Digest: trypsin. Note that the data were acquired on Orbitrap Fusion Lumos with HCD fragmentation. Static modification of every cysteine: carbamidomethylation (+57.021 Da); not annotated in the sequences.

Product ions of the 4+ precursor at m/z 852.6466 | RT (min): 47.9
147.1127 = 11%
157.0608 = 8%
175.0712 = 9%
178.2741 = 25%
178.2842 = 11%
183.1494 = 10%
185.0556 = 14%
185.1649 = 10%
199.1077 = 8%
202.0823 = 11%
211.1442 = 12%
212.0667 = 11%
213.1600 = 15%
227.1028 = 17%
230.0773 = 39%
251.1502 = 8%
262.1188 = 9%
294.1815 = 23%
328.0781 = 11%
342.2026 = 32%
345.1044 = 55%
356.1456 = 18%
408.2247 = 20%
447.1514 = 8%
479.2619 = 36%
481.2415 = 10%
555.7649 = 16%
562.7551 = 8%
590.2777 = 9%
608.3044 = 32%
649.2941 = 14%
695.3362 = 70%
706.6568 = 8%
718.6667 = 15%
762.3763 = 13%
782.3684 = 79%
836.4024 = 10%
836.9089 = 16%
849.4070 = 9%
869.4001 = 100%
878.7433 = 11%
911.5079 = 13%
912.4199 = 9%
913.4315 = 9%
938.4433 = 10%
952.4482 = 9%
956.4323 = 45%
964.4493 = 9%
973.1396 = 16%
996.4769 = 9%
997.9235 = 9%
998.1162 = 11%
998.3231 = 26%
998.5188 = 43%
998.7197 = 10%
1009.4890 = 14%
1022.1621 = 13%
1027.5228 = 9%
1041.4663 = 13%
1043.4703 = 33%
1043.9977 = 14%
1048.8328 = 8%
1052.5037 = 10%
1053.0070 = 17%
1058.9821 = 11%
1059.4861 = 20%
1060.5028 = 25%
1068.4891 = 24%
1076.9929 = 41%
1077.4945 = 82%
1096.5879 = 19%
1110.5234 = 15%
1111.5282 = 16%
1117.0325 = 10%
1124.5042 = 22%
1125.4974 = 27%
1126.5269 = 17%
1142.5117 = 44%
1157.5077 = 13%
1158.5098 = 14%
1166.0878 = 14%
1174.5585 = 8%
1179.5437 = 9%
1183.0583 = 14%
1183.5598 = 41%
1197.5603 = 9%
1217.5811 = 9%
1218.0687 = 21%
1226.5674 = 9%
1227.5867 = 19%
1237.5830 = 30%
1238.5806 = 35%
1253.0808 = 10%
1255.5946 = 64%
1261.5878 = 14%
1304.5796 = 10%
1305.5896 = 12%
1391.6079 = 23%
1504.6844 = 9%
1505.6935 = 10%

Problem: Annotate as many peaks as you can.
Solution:
ion	m/z
y1	147.1127
internal SS-H2O	157.0608
internal SS	175.0712
internal LP-CO	183.1494
internal PE-CO	199.1077
a2	202.0823
internal LP	211.1442
b2-H2O	212.0667
internal PE	227.1028
b2	230.0773
internal LH	251.1502
internal FN	262.1188
y2	294.1815
b3-NH3	328.0781
b3	345.1044
internal PEE	356.1456
y3	408.2247
y4	479.2619
internal LHET	481.2415
b10-H2O++	562.7551
y5	608.3044
internal PEEVGH	649.2941
y6	695.3362
y7	782.3684
y8	869.4001
b8	912.4199
b8 isotope	913.4315
b17++	952.4482
y9	956.4323
b9	1041.4663
y10	1043.4703
b19-NH3++	1043.9977
b19++	1052.5037
b19++ isotope	1053.0070
y20-NH3++	1068.4891
y20++	1076.9929
y20++ isotope	1077.4945
b20-H2O++	1117.0325
b10-H2O	1124.5042
b10	1142.5117
y11	1157.5077
y11 isotope	1158.5098
b21++	1183.0583
b22-H2O++	1217.5811
b22-NH3++	1218.0687
b22++	1226.5674
b11-H2O	1237.5830
b11-NH3	1238.5806
b11	1255.5946
b23-NH3++	1261.5878
y12	1304.5796
y12 isotope	1305.5896
y13	1391.6079
y14	1504.6844
y14 isotope	1505.6935

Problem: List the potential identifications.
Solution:
1. DNDFGILHETLPEEVGHLSFNSSSSSEANFK (confidence 99%)

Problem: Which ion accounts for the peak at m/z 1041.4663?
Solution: You are looking at b9 at m/z 1041.4663, which corresponds to the first 9 residues (DNDFGILHE), charge 1+.

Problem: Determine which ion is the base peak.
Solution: The peak at m/z 869.4001 comes from y8, that is, the last 8 residues (SSSEANFK), charge 1+.